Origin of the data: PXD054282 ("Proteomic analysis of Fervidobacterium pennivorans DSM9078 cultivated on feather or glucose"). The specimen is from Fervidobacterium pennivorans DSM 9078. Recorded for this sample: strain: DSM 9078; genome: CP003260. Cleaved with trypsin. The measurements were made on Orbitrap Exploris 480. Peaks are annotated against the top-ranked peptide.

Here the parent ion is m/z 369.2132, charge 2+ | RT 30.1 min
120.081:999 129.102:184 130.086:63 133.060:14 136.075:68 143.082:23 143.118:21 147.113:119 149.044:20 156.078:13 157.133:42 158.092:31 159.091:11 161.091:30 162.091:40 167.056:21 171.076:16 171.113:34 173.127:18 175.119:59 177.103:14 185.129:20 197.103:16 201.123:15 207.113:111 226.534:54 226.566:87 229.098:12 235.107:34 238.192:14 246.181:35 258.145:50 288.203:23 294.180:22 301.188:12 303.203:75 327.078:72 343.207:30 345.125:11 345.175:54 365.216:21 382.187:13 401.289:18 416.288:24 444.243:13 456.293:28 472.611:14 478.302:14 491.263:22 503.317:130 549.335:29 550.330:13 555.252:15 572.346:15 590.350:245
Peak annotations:
  120.081 immonium F
  590.350 y6
  129.102 y1-H2O
  503.317 y5
  147.113 y1
  207.113 a2
  303.203 y3
  130.086 y1-NH3
  345.175 int(SSLG)
  258.145 int(SLG)
  246.181 y2
  171.113 int(LG)
  235.107 b2
  416.288 y4
  143.118 int(LG-CO)
  173.127 int(SL-CO)
  201.123 int(SL)
  572.346 y6-H2O
Top hit: FSSLGVK (99%)
Monoisotopic mass: 736.4119 Da
Precursor error: -0.1 ppm
Intensity explained: 70%
Protein match: Dihydrolipoyl dehydrogenase (Ferpe_0825, H9UBP8)
Residues: 187-193
Species: Fervidobacterium pennivorans
Peptide ends: one end was not made by the enzyme
Residues the ladder does not order: none